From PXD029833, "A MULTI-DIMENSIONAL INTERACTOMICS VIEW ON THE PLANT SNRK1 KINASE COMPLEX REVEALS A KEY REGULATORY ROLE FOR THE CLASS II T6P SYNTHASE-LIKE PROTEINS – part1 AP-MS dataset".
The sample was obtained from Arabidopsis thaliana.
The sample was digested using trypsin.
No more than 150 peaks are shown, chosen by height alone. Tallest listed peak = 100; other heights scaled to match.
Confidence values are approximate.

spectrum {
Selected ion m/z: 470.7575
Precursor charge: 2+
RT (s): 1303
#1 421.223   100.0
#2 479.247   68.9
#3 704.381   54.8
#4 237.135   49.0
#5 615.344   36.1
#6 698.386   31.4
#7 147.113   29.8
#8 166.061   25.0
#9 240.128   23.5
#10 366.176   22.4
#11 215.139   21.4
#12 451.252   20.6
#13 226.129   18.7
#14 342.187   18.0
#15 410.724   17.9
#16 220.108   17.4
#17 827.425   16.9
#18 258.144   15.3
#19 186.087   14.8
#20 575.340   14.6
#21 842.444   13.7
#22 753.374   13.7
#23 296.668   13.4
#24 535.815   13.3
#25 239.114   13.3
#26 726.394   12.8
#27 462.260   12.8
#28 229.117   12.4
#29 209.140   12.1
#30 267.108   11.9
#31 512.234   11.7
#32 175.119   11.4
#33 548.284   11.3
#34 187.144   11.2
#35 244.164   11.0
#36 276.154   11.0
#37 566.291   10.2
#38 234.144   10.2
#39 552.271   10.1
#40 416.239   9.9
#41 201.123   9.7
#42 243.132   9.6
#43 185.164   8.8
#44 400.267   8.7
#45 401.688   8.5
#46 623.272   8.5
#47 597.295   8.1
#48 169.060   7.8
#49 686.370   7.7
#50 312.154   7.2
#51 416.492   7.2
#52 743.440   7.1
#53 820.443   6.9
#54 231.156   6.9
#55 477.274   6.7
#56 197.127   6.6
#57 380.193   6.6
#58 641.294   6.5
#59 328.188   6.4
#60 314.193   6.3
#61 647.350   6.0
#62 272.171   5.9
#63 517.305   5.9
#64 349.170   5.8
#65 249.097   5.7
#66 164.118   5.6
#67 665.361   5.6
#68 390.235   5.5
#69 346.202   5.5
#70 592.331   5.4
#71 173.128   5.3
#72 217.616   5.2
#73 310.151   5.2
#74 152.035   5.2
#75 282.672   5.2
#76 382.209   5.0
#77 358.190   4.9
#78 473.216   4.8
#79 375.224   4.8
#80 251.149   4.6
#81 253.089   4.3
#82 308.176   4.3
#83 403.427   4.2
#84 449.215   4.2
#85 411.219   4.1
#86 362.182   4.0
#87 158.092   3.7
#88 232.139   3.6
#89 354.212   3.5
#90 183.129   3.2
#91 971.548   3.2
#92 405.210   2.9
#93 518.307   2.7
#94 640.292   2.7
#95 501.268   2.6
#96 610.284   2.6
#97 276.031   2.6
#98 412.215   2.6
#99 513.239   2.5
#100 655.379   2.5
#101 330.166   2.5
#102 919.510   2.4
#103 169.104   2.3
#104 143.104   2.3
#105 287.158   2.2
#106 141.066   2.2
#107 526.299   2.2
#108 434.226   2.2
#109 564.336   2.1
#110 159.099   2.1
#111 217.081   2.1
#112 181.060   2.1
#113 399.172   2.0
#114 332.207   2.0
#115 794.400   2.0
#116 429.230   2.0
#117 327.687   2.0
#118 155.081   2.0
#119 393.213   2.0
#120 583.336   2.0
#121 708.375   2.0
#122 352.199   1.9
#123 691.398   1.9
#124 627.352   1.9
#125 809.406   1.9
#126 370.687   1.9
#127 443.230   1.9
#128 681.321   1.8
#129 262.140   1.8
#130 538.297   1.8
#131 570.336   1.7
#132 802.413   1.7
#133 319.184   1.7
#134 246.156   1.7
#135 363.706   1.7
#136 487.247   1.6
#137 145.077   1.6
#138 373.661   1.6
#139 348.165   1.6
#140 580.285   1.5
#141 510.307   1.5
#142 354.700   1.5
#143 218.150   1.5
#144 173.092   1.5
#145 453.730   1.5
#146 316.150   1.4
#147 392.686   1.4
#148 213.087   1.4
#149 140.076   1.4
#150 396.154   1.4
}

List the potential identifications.
VHEISVEK (high, 99%)

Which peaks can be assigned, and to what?
y1 (147.113) | a2 (209.140) | b2 (237.135) | y2-H2O (258.144) | y2 (276.154) | int EIS-H2O (312.154) | int SVE (316.150) | int EIS (330.166) | b3-H2O (348.165) | int HEI-H2O (362.182) | b3 (366.176) | y3 (375.224) | int HEI (380.193) | y7-H2O++ (412.215) | y7++ (421.223) | int EISV (429.230) | y4 (462.260) | a5 (538.297) | b5-H2O (548.284) | b5 (566.291) | y5 (575.340) | b6-H2O (647.350) | b6 (665.361) | y6-H2O (686.370) | y6 (704.381) | b7 (794.400)

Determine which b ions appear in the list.
b2, b3, b5, b6 and b7.